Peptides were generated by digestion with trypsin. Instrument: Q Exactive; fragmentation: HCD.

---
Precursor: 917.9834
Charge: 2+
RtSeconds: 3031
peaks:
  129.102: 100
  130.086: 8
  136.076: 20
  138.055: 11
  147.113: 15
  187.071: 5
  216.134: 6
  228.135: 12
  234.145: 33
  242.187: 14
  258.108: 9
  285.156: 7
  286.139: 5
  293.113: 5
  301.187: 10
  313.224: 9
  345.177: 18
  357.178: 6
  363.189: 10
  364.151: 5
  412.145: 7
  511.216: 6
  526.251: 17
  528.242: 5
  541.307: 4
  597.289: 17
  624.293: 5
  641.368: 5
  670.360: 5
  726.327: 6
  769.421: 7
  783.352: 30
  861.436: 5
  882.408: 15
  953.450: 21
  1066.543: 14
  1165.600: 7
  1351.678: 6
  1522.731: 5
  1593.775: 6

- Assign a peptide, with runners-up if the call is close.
  1. LKAGNGEVIAVGEAYESK | firm, 99%

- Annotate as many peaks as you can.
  {"y1-H2O": 129.102, "y1-NH3": 130.086, "imm. Y": 136.076, "y1": 147.113, "int(GE)": 187.071, "y2-H2O": 216.134, "int(AVG)": 228.135, "y2": 234.145, "b2": 242.187, "int(GEA)": 258.108, "int(GEV)": 286.139, "int(YE)": 293.113, "b3": 313.224, "y3-H2O": 345.177, "int(AVGE)": 357.178, "y3": 363.189, "int(EAY)": 364.151, "y4": 526.251, "b6": 541.307, "y5": 597.289, "b7": 670.360, "y6": 726.327, "b8": 769.421, "y7": 783.352, "y17²⁺": 861.436, "y9": 953.450, "y10": 1066.543, "y11": 1165.600, "y13": 1351.678, "y15": 1522.731, "y16": 1593.775}

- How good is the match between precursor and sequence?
  The mass error is +2.7 ppm, as the calculated m/z is 917.9809.

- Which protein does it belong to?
  UPF0339 protein TDE_0826 (TDE_0826, Q73PH3), residues 19 to 36.